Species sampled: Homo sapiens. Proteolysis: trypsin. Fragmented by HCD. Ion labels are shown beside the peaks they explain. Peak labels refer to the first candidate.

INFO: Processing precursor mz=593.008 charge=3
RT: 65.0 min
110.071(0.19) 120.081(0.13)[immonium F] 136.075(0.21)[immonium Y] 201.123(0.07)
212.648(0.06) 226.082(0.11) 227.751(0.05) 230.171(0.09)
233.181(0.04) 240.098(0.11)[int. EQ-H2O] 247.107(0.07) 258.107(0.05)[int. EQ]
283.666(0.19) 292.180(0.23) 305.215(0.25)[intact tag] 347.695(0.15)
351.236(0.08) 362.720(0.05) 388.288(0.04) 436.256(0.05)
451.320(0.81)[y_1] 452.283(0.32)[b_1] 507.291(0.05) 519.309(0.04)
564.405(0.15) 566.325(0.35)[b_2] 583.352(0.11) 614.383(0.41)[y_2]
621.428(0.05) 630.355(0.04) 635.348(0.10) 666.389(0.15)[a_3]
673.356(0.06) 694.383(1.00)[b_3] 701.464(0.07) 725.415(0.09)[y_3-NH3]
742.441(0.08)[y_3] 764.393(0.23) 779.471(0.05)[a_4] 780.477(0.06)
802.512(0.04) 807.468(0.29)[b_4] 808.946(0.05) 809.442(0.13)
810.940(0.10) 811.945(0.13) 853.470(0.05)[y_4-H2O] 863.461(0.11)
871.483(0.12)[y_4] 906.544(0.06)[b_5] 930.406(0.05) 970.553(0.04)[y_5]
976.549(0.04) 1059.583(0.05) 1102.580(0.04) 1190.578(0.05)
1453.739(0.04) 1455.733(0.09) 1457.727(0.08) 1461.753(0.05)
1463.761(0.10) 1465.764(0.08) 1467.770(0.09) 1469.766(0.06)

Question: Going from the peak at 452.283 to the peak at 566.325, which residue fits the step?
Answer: The distance between the peaks is 114.042, which fits the residue mass of asparagine (N), 114.043.

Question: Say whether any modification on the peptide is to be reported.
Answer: Yes, it carries a TMTpro tag on the N-terminus and a TMTpro tag on K9.

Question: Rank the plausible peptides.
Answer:
#1 (+304.21)-FNQLVEQYK(+304.21) 0.99

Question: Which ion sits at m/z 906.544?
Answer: Peak m/z 906.544 -> b_5: the first 5 residues (FNQLV), charge 1+.

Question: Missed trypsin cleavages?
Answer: Count: 0.

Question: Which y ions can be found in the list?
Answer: y1, y2, y3, y4 and y5.